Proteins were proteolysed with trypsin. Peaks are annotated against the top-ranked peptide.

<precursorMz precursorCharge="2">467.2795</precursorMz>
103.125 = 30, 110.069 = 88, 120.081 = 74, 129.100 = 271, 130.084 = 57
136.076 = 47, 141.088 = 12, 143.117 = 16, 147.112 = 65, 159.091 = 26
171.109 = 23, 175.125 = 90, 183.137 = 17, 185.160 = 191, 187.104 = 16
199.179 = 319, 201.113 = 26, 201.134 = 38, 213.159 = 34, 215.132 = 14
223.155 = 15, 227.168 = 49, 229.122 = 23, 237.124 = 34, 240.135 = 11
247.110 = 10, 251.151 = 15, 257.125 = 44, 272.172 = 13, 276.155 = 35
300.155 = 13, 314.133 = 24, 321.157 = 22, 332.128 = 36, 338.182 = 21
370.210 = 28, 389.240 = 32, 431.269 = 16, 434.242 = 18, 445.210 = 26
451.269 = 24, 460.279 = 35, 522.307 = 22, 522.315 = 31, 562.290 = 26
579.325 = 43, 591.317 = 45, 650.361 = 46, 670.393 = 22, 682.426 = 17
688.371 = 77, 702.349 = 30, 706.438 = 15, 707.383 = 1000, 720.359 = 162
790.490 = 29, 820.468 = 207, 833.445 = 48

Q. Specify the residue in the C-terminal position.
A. Arginine, R.

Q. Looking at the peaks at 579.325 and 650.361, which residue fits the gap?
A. With a residue mass of 71.037, alanine (A) matches the gap of 71.036.

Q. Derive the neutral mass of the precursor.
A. 932.544 Da = 2 × (m/z − 1.00728).

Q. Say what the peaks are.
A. 136.08 is Imm-Y, 199.18 is a2, 257.13 is int. GAQ, 321.16 is y2-NH3, 338.18 is y2, 370.21 is int. IGAQ, 434.24 is y3-NH3, 451.27 is y3, 579.33 is y4, 650.36 is y5, 707.38 is y6, 820.47 is y7

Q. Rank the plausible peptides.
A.
1. IIGAQLYR (confidence 99%)

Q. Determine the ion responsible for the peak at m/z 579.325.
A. It is y4 at m/z 579.325: the last 4 residues (QLYR), charge 1+.